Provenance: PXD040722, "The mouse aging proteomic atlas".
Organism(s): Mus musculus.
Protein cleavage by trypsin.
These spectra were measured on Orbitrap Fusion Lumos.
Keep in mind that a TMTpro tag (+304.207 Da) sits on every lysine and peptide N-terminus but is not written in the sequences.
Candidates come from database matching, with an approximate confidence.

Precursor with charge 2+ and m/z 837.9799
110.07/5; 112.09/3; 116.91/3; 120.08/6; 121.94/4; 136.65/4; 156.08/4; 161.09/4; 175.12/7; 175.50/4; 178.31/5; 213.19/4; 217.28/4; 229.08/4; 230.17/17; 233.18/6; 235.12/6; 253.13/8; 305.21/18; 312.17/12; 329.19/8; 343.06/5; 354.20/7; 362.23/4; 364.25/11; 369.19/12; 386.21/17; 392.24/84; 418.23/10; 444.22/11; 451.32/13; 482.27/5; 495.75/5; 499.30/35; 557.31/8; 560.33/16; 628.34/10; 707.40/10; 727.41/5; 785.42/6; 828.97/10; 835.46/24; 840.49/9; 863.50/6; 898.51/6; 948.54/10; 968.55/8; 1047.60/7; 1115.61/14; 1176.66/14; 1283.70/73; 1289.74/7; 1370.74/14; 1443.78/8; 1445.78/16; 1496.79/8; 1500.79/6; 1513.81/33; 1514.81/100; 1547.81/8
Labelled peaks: 112.09 immonium R-NH3, 120.08 immonium F, 175.12 y(1), 305.21 whole tag, 312.17 y(3)-NH3, 329.19 y(3), 364.25 a(1), 369.19 y(4)-NH3, 386.21 y(4), 392.24 b(1), 444.22 int(PAFQ), 482.27 y(5)-NH3, 499.30 y(5), 557.31 int(PAFQL), 560.33 b(3), 628.34 y(6), 707.40 b(4), 727.41 y(7), 828.97 precursor-H2O++, 835.46 b(5), 840.49 y(8), 948.54 b(6), 968.55 y(9), 1047.60 b(7), 1115.61 y(10), 1176.66 b(8), 1283.70 y(12), 1289.74 b(9)
Best match: SPAFQLVELGPGR - almost certain
Molecular formula: C70[13C]7H124N18[15N]2O21
Calculated mass: 1673.9425 Da
Precursor mass error: +1.6 ppm
Bonds covered: 10 of 12
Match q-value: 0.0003
Organism: Mus musculus
Stretches of unproven order: P2-A3, P11-G12